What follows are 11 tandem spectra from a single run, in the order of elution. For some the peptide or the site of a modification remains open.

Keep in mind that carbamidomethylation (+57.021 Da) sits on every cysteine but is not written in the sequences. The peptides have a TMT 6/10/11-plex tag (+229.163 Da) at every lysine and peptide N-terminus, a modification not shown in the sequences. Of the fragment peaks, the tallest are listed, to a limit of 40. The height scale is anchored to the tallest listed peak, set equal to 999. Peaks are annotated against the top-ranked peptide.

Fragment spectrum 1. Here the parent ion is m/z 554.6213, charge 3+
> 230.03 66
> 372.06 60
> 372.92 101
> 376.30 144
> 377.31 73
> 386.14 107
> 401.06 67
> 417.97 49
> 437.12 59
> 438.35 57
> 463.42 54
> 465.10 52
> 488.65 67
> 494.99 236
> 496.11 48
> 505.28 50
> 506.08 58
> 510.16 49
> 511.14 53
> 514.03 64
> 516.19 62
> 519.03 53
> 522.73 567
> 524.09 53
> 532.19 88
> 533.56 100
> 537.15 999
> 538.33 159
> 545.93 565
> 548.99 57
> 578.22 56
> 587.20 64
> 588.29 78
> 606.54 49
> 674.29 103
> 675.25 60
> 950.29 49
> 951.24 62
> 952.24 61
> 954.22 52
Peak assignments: 376.30 -> y(1) | 587.20 -> y(3) | 674.29 -> y(4) | 386.14 -> b(1) | 372.92 -> b(4)++ | 437.12 -> b(5)++ | 494.99 -> b(6)++ | 675.25 -> y(4) iso1
Ranking:
1) RNEDEDSPNK	80%

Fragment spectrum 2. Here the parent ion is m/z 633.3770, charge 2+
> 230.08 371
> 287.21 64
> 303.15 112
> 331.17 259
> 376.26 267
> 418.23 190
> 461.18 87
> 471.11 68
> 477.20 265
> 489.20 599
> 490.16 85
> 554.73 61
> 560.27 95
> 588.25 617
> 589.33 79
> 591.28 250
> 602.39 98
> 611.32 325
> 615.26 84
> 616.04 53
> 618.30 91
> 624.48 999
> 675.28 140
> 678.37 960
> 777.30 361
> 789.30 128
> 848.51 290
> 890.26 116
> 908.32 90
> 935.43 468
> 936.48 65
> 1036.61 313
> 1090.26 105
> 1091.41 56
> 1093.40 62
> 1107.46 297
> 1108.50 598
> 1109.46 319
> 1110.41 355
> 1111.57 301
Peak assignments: 376.26 -> y(1) | 477.20 -> y(2) | 591.28 -> y(3) | 678.37 -> y(4) | 777.30 -> y(5) | 848.51 -> y(6) | 935.43 -> y(7) | 331.17 -> b(1) | 418.23 -> b(2) | 489.20 -> b(3) | 588.25 -> b(4) | 675.28 -> b(5) | 789.30 -> b(6) | 890.26 -> b(7) | 471.11 -> b(3)-H2O | 303.15 -> a(1) | 461.18 -> a(3) | 560.27 -> a(4) | 624.48 -> p-H2O++ | 490.16 -> b(3) iso1 | 589.33 -> b(4) iso1 | 936.48 -> y(7) iso1
Ranking:
1) TSAVSNTK	90%

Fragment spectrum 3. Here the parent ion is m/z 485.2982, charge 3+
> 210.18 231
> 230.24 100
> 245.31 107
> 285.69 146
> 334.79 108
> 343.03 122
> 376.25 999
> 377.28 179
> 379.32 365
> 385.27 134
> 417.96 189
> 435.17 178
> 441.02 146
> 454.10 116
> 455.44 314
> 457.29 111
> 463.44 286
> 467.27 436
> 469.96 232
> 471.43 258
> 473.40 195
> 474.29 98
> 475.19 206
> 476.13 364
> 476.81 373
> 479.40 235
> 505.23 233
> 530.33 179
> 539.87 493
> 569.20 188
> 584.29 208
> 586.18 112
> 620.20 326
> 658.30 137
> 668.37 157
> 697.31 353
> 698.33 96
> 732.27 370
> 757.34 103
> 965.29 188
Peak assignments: 376.25 -> y(1) | 505.23 -> y(2) | 620.20 -> y(3) | 757.34 -> y(4) | 379.32 -> y(4)++ | 343.03 -> b(1) | 584.29 -> b(3) | 697.31 -> b(4) | 417.96 -> b(5)++ | 475.19 -> b(6)++ | 539.87 -> b(7)++ | 454.10 -> b(2)-NH3 | 479.40 -> p-H2O+++ | 377.28 -> y(1) iso1 | 698.33 -> b(4) iso1
Ranking:
1) IQLIHDEK	95%

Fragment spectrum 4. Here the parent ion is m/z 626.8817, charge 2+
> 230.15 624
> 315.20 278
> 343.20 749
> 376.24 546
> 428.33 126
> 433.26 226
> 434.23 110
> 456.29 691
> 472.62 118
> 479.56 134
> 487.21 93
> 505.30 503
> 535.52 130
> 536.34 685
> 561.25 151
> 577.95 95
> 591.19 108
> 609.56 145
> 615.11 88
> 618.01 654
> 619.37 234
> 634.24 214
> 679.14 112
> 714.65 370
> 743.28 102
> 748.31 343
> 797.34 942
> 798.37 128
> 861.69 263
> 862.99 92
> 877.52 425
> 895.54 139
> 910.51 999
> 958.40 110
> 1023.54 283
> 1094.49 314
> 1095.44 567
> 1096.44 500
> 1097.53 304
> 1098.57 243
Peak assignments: nothing assigned
Ranking: none found

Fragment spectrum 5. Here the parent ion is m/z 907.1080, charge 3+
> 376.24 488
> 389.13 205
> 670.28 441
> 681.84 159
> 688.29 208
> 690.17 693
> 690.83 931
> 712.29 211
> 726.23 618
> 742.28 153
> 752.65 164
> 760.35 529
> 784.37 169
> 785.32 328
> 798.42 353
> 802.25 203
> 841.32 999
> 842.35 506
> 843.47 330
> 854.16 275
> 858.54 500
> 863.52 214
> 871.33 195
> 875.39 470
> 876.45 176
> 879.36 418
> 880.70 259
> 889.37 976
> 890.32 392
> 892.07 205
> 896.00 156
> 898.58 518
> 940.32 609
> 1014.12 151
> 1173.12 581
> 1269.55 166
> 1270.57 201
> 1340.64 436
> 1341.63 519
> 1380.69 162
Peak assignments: nothing assigned
Ranking: unassigned

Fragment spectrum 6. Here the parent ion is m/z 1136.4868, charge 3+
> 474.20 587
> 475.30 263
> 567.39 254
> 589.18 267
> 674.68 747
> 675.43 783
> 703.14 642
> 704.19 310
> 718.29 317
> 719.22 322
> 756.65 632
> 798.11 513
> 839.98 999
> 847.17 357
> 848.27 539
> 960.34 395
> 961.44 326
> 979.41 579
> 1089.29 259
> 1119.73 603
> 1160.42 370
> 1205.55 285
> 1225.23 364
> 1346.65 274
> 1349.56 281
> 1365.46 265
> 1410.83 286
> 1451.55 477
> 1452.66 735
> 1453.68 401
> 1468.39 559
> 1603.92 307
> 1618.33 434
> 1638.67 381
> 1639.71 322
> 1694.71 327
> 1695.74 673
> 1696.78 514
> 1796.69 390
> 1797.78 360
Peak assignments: 474.20 -> y(3) | 589.18 -> y(4) | 718.29 -> y(5) | 847.17 -> y(6) | 960.34 -> y(7) | 1089.29 -> y(8) | 1451.55 -> y(11) | 1694.71 -> y(14) | 848.27 -> y(14)++ | 1410.83 -> y(23)++ | 703.14 -> b(4) | 674.68 -> b(9)++ | 979.41 -> b(15)++ | 1160.42 -> b(18)++ | 1205.55 -> a(8) | 704.19 -> b(4) iso1
Ranking:
1) TEQDHYETDYTTGGESCDELEEDWIR	99%

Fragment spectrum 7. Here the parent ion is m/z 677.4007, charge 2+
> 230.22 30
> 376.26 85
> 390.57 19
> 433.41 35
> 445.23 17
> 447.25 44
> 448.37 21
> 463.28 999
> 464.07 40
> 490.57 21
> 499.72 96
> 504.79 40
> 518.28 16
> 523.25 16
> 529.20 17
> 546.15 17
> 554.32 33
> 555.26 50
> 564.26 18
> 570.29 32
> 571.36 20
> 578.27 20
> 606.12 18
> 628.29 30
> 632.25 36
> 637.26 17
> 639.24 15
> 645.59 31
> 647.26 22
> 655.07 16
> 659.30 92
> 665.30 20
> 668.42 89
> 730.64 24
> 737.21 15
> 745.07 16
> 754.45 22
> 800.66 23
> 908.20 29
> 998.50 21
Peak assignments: nothing assigned
Ranking: not identified

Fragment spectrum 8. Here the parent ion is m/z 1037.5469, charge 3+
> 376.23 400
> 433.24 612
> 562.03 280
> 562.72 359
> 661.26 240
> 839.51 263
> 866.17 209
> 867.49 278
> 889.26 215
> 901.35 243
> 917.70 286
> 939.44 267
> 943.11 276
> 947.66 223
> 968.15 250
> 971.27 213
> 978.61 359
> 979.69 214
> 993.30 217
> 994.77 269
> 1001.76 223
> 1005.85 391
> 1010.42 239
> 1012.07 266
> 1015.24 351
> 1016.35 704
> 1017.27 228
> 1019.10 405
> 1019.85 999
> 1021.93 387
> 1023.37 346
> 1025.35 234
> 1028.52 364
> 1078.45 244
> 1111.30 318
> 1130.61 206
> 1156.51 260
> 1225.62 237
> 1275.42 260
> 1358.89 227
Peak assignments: nothing assigned
Ranking: not identified

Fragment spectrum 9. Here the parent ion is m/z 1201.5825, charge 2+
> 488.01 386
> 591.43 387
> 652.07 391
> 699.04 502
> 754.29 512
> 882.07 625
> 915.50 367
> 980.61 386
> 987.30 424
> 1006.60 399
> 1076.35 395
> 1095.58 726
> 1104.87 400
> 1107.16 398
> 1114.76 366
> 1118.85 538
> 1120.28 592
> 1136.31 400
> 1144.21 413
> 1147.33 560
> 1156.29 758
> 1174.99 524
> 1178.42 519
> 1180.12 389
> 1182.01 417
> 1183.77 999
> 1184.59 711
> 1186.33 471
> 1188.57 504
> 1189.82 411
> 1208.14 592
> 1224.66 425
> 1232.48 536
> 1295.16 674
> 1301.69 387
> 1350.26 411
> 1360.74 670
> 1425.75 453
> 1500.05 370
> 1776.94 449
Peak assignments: nothing assigned
Ranking: unknown

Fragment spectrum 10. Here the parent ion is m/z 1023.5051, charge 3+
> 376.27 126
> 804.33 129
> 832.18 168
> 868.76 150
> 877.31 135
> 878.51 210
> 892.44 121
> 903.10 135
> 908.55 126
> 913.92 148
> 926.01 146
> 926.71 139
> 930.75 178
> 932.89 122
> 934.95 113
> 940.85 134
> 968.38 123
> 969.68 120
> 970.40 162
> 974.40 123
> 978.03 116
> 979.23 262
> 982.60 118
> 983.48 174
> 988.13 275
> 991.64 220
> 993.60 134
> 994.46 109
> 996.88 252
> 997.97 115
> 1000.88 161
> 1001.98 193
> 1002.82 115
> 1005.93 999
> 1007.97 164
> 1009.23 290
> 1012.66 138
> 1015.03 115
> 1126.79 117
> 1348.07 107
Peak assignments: nothing assigned
Ranking: unknown

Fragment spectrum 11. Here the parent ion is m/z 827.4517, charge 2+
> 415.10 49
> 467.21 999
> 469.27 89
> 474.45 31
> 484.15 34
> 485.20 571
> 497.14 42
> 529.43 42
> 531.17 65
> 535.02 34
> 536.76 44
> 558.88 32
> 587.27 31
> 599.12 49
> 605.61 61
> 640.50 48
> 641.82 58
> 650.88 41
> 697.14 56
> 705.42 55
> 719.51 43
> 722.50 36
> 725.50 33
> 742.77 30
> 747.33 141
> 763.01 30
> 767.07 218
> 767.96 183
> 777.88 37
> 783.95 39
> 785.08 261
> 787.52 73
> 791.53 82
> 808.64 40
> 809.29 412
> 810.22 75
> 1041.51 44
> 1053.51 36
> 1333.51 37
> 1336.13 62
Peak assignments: nothing assigned
Ranking: no reliable match

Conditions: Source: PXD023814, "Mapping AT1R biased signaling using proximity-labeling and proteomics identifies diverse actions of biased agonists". Sample source (organism): Homo sapiens. Doxycycline-induced AT1R-APEX cells, biotin-phenol/H2O2 labeling, TCA precipitation, streptavidin enrichment, LysC/trypsin on-bead digestion, SL-TMT labeling and pooling, Sep-Pak C18; Orbitrap Fusion / Fusion Lumos LC-MS/MS. The sample: material: cells (streptavidin-enriched proximity-labeled proteins); genotype: doxycycline-inducible AT1R-APEX overexpression; extract: biotin-streptavidin enrichment; method: TMT multiplexed labeling, Orbitrap. The sample was digested using trypsin. Note that fragmentation was by CID. Expect fragment mass errors of up to 0.5 m/z.